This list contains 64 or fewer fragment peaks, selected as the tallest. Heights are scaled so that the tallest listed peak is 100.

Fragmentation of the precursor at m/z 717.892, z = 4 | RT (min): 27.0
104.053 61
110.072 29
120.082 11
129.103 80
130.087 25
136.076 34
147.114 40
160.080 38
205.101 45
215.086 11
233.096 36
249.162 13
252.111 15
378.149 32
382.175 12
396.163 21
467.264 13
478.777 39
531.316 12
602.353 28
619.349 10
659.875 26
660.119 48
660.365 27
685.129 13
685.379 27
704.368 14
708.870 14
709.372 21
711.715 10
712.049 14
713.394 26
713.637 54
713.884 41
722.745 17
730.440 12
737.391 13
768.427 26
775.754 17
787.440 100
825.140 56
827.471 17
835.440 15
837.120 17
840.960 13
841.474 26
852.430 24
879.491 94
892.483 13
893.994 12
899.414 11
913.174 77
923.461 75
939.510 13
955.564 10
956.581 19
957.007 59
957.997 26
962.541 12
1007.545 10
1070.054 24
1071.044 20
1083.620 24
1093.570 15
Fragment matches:
* 104.053 = immonium M
* 110.072 = immonium H
* 129.103 = y1-H2O
* 130.087 = y1-NH3
* 136.076 = immonium Y
* 147.114 = y1
* 205.101 = a2
* 215.086 = b2-H2O
* 233.096 = b2
* 252.111 = internal-GHG
* 378.149 = b3-H2O
* 396.163 = b3
* 478.777 = y9^2
* 531.316 = y5
* 602.353 = y6
* 685.129 = y25^4
* 685.379 = y25^4 isotope
* 713.394 = prec-H2O^4
* 713.637 = prec-NH3^4
* 713.884 = prec-NH3^4 isotope
* 722.745 = y20^3
* 768.427 = y21^3
* 787.440 = y22^3
* 825.140 = y23^3
* 841.474 = y15^2
* 879.491 = y24^3
* 892.483 = b16^2
* 913.174 = y25^3
* 939.510 = y9-NH3
* 957.007 = b17^2
* 962.541 = y17^2
* 1070.054 = b19^2
* 1083.620 = y20^2
Ranking: {"MTYIGHGGKEIVERVLEPEKAAEAIK": "very strong"}
PTMs: none
Intensity explained: 67%
Backbone bonds with an ion: 14 of 25
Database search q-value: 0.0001
Observed mass: 2867.539 Da
Residues the ladder does not order: G7-K9, E10-I11, V12-L16, P18-E19, A22-I25

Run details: Taxon: Desulfofundulus sp. TPOSR. Recorded for this sample: strain: TPOSR (DSM 110707); genome: GCF_011393055.1; material: cells; treatment: lactate (20 mM) as electron donor; time: mid-exponential phase. Enzyme used for proteolysis: trypsin. These are HCD spectra acquired on Orbitrap Exploris 480.